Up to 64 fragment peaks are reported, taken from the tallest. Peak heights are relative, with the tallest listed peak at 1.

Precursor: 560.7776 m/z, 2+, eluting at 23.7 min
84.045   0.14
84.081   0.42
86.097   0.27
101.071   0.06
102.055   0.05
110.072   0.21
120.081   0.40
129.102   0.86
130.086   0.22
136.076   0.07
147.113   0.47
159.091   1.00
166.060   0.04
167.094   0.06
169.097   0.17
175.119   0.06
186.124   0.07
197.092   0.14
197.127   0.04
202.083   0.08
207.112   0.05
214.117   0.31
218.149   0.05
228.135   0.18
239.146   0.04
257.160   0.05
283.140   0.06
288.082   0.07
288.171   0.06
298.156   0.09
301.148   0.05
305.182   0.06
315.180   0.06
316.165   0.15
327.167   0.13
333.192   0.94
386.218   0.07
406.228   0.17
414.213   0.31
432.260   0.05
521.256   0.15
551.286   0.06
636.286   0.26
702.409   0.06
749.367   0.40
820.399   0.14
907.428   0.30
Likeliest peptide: VNSALDDTSAK
Chance of being right: 0.99
Error: -0.1 ppm
Matched intensity: 48%
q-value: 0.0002
Protein's organism: Dreissena polymorpha
Precursor neutral mass: 1119.541 Da
Residues whose order the peaks leave open: V1-N2
Fragment matches:
129.102 y1-H2O
147.113 y1
84.081 imm(K-NH3)
749.367 y7
214.117 b2
907.428 y9
86.097 imm(L/I)
636.286 y6
130.086 y1-NH3
406.228 y4
521.256 y5
197.092 b2-NH3
820.399 y8
186.124 a2
283.140 b3-H2O
305.182 y3
218.149 y2
301.148 b3

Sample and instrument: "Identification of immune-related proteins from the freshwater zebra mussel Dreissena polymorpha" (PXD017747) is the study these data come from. Taxonomy: Dreissena polymorpha. Proteins were subjected to digestion with trypsin. Acquired on Q Exactive HF.